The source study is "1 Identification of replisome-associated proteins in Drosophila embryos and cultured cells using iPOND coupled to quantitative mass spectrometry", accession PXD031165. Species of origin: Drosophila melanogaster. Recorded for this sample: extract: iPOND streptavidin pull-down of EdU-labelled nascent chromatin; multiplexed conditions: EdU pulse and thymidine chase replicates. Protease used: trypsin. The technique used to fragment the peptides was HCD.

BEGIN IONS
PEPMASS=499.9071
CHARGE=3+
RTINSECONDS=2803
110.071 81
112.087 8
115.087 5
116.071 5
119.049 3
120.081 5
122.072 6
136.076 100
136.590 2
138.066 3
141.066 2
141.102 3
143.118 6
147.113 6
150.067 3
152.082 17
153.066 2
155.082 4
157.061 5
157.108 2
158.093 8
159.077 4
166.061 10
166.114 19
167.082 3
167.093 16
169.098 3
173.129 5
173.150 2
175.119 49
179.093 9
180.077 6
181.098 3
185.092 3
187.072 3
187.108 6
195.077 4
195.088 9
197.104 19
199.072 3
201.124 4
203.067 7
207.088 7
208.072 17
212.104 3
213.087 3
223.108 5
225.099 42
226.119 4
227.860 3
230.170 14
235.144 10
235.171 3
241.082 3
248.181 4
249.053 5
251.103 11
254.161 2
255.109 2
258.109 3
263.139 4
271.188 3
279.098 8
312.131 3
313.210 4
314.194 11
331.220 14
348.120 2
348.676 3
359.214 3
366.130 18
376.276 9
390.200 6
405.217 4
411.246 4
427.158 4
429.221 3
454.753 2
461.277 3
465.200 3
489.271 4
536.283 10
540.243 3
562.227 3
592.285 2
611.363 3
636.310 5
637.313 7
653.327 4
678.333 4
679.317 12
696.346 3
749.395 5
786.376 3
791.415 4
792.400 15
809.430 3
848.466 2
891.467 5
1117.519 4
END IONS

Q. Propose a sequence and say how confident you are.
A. SHSDYVLSYDRR (99%)

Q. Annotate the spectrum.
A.
y1 175.12
y2 331.22
y2++ 166.11
y5 696.35
y5++ 348.68
y6 809.43
y6++ 405.22
y7++ 454.75
y8++ 536.28
y10++ 637.31
b2 225.10
b3 312.13
b4 427.16
y1-H2O 157.11
y1-NH3 158.09
y2-H2O 313.21
y2-NH3 314.19
y3-NH3 429.22
y4-NH3 592.29
y5-H2O 678.33
y5-NH3 679.32
y6-H2O 791.42
y6-NH3 792.40
y7-NH3 891.47
b2-H2O 207.09
a2 197.10
int. LS-CO 173.13
int. LS 201.12
int. SD 203.07
int. SY-CO 223.11
int. YV-CO 235.14
int. SY 251.10
int. YV 263.14
int. DY 279.10
int. SDY-H2O 348.12
int. SDY 366.13
int. SDYV 465.20
imm H 110.07
imm R-NH3 112.09
imm Y 136.08

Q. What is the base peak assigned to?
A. At m/z 136.076 the ion is imm Y, which denotes the immonium ion of tyrosine.

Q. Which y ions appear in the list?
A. y1, y2, y5, y6, y7, y8 and y10.

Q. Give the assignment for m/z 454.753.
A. The signal at m/z 454.753 is annotated y7++: the last 7 residues (VLSYDRR), charge 2+.